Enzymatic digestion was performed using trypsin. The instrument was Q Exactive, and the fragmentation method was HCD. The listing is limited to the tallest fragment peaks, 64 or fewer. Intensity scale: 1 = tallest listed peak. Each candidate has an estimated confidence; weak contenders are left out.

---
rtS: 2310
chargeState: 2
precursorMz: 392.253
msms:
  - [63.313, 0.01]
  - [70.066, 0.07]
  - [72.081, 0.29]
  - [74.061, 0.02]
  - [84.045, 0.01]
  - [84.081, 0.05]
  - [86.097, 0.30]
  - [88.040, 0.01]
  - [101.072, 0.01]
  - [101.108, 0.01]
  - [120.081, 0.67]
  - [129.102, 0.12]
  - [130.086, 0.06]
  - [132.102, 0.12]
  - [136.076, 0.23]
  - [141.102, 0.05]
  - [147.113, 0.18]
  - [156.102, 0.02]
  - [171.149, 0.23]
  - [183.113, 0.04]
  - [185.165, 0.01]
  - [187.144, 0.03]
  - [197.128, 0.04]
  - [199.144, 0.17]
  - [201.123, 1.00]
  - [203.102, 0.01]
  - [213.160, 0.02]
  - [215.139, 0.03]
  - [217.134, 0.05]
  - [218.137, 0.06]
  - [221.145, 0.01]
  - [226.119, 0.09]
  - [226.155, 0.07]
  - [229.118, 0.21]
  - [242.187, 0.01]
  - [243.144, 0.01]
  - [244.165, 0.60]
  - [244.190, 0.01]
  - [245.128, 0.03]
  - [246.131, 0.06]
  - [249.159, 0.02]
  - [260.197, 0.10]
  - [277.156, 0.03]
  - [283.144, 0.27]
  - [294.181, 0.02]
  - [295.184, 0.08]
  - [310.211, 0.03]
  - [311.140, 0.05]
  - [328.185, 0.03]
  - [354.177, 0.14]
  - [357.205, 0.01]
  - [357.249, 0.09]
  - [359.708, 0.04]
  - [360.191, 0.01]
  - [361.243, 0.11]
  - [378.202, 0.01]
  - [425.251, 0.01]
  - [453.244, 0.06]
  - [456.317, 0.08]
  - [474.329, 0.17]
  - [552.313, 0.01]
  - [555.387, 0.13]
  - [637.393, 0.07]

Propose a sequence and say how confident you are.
{"DIVVIPK": "confident"}

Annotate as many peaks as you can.
201.123 [a2], 244.165 [y2], 86.097 [imm L/I], 72.081 [imm V], 171.149 [internal VV-28], 229.118 [b2], 147.113 [y1], 199.144 [internal VV], 555.387 [y5], 129.102 [y1-18], 357.249 [y3], 456.317 [y4], 637.393 [b6], 226.155 [y2-18], 70.066 [imm P], 130.086 [y1-17], 84.081 [imm K-17], 328.185 [b3], 310.211 [internal VIP], 213.160 [internal IV], 185.165 [internal IV-28], 101.108 [imm K], 88.040 [a1]

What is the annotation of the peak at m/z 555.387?
It is y5 at m/z 555.387: the last 5 residues (VVIPK), charge 1+.

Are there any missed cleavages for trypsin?
Missed cleavages: none.

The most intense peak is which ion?
m/z 201.123 is labelled a2, which refers to the first 2 residues (DI), charge 1+, minus CO.

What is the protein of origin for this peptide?
NADP-dependent oxidoreductase domain-containing protein (PSYICH_LOCUS15591, A0A9P0DAE3), residues 259 to 265 (not unique: other genes encoding it, 2).